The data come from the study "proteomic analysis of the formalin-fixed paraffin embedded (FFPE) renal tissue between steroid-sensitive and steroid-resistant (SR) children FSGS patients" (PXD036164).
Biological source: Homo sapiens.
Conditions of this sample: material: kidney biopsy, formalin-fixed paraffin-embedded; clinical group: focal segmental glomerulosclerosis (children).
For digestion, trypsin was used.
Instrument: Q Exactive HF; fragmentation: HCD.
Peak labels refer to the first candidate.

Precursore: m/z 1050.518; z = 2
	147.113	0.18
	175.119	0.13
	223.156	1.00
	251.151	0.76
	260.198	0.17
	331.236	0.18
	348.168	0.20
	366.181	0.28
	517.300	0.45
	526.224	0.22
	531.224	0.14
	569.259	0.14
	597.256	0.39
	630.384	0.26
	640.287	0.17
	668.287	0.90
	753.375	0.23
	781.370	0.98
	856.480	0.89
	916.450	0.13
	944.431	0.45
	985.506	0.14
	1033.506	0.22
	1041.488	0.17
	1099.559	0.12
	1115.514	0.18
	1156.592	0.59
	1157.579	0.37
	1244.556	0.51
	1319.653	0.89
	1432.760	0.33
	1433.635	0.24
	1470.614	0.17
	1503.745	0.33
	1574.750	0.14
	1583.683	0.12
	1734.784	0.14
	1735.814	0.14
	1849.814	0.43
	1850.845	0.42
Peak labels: y1+ = 147.113, y2+ = 260.198, y3+ = 331.236, y5+ = 517.300, y6+ = 630.384, y8+ = 856.480, y10+ = 1099.559, y11+ = 1156.592, y12+ = 1319.653, b2+ = 251.151, b3+ = 366.181, b5+ = 597.256, b6+ = 668.287, b7+ = 781.370, b8+ = 944.431, b10+ = 1115.514, b11+ = 1244.556, b3-H2O+ = 348.168, a2+ = 223.156, a6+ = 640.287, a7+ = 753.375
Sequences that fit:
* HIDC(cam)AAIYGNEPEIGEALK	99%
Cleavages seen: 14 of 18 | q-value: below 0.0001 | Protein: Aldo-keto reductase family 1 member A1 (AKR1A1, P14550) | Position in protein: 43-61 | Species: Homo sapiens | Order taken from the database: H1-I2, C4-A5, P12-E13, G15-E16